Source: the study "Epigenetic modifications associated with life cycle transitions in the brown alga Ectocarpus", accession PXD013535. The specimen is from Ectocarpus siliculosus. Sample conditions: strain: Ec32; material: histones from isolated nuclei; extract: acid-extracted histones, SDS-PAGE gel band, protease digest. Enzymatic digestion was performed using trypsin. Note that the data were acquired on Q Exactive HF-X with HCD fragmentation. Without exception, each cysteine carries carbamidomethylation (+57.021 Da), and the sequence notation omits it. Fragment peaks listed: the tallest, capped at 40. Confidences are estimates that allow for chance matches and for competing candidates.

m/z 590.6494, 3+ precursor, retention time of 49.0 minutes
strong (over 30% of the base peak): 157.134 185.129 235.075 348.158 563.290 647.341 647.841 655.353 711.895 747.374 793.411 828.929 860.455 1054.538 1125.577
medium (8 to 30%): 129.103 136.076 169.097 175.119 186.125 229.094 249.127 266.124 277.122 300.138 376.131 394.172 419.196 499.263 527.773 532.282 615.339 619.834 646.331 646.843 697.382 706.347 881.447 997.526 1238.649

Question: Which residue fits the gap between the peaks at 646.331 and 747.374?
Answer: With a residue mass of 101.048, threonine (T) matches the gap of 101.043.

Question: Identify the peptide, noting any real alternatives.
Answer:
#1 IAM[Dioxidation]LAIAGHLTQQNTR 90%

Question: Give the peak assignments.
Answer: 175.119 [y1], 646.331 [y5], 747.374 [y6], 860.455 [y7], 997.526 [y8], 499.263 [y8(2+)], 1054.538 [y9], 527.773 [y9(2+)], 1125.577 [y10], 563.290 [y10(2+)], 1238.649 [y11], 619.834 [y11(2+)], 655.353 [y12(2+)], 711.895 [y13(2+)], 793.411 [y14(2+)], 828.929 [y15(2+)], 185.129 [b2], 348.158 [b3], 532.282 [b5], 646.843 [y12-17(2+)], 157.134 [a2], 235.075 [int AM[Dioxidation]], 249.127 [int M[Dioxidation]L-28], 266.124 [int AGH], 277.122 [int M[Dioxidation]L], 419.196 [int AM[Dioxidation]LA]

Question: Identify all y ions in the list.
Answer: y1, y5, y6, y7, y8, y9, y10, y11, y12, y13, y14 and y15.

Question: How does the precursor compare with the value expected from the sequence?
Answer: Expected m/z 590.6491; deviation +0.5 ppm.